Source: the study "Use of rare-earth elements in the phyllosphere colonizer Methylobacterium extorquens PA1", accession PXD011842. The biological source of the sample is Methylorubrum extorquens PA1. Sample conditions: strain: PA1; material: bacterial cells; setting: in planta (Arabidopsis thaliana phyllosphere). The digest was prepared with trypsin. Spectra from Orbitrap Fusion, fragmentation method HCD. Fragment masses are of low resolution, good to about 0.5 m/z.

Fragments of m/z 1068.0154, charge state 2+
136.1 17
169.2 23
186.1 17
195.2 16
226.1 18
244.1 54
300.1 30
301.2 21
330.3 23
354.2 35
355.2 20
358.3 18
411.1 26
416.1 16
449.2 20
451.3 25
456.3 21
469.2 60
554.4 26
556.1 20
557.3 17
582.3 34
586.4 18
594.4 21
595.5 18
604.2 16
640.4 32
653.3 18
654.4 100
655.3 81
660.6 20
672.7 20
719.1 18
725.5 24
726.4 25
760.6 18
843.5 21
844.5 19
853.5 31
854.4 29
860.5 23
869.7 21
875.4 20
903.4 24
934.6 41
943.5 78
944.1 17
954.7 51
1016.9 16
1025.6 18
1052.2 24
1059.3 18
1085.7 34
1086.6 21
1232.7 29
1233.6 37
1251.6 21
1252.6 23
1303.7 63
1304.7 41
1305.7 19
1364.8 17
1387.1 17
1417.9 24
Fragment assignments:
244.1: y2 +PK
557.3: y5 +GQQ
654.4: y6 +P
725.5: y7 +A
853.5: y8 +Q
954.7: y9 +T
1085.7: y10 +M
1232.7: y11 +F
1303.7: y12 +A
604.2: b6
903.4: b9 +DIA
354.2: y3-H2O
330.3: b3-H2O
586.4: b6-H2O
875.4: a9
1059.3: precursor-H2O 2+
1086.6: y10 iso1
1304.7: y12 iso1
Proposed peptide: YSPAGQDIAFMTQAPGQQPK, confident, 99%
Mods: none
Formula: C94H143N25O30S
Error: +0.4 ppm
Intensity explained: 35%
Bond coverage: 10 of 19
Precursor neutral mass: 2134.016 Da